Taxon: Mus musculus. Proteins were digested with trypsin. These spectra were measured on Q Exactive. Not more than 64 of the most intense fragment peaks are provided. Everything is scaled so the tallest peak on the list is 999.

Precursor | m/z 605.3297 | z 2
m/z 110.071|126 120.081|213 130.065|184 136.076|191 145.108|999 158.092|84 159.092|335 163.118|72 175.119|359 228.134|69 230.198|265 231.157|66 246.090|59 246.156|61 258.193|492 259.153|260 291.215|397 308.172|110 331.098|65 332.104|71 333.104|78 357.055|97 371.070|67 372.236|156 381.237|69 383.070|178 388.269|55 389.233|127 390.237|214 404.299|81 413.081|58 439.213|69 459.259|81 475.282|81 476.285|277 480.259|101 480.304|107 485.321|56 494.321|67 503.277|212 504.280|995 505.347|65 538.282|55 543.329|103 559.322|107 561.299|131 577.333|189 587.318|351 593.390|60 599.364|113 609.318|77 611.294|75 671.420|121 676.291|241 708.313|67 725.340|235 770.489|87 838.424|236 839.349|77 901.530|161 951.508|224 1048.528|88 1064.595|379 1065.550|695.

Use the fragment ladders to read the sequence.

Precursor (2+) at m/z 605.3297: neutral mass 1208.645 Da.

y series from the C-terminal end, starting value H2O + H+ (19.018):
y1 175.119: +156.101 = R
y ion 480.259: +305.140 = an unresolved gap
y ion 611.294: +131.035 = M
y ion 725.340: +114.046 = N
y ion 838.424: +113.084 = L/I
y ion 951.508: +113.084 = L/I
From the last y ion up to MH+: 258.14 = N with the terminal +144.10

b series, N-terminal end first, starting from the mass of a proton (1.007):
b1 259.153: +258.146 = N with the terminal +144.10
b2 372.236: +113.083 = L/I
b3 485.321: +113.085 = L/I
b4 599.364: +114.043 = N

Reading, N- to C-terminus: [+144.1021]-NLLNM<305.140>R (unresolved stretches are given as masses). Each L may be isoleucine.

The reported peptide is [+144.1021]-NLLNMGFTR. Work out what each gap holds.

- GFT: calculated 305.138, observed 305.140
Its calculated mass is 1208.646 Da, and the precursor gives 1208.645.

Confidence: 0.99
Interpreted peaks: 120.08 [Imm-F]; 145.11 [intact tag]; 158.09 [y1-NH3]; 175.12 [y1]; 231.16 [a1]; 259.15 [b1]; 372.24 [b2]; 480.26 [y4]; 485.32 [b3]; 599.36 [b4]; 611.29 [y5]; 708.31 [y6-NH3]; 725.34 [y6]; 838.42 [y7]; 951.51 [y8]